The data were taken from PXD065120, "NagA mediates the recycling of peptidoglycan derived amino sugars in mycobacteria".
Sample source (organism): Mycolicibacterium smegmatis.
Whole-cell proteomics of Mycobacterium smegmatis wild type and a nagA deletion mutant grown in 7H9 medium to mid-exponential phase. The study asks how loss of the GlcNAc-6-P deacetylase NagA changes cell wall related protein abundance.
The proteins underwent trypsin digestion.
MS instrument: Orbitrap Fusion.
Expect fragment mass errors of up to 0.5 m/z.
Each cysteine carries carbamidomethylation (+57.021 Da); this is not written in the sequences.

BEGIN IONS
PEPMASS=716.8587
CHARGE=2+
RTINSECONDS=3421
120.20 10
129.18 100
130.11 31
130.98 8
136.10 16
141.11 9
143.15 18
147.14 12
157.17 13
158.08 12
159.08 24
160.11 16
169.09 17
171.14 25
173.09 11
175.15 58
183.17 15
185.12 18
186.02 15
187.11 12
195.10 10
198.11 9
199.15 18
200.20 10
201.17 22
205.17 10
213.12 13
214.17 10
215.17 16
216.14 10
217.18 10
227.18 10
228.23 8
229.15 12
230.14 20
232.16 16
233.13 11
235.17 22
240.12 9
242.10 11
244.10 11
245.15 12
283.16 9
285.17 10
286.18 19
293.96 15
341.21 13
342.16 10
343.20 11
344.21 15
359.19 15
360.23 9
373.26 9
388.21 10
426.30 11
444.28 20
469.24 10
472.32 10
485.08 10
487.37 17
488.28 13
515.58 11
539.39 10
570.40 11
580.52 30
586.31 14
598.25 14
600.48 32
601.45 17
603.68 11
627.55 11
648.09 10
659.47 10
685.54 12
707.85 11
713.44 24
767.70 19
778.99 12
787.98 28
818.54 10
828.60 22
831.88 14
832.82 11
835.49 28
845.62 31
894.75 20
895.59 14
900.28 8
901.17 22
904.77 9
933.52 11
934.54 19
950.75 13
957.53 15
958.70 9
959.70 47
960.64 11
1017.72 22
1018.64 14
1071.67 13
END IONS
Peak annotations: 157.17 [y1-H2O], 175.15 [y1], 205.17 [a2], 215.17 [b2-H2O], 344.21 [b3-H2O], 388.21 [y3], 487.37 [y4], 600.48 [y5], 601.45 [y5 isotope], 707.85 [p-H2O++], 713.44 [y6], 828.60 [y7], 957.53 [y8], 958.70 [y8 isotope], 1071.67 [y9]
Best candidate: MTENEDILVNVR
Confidence: 90%
Monoisotopic mass: 1431.7028 Da; Bond coverage: 8 of 11; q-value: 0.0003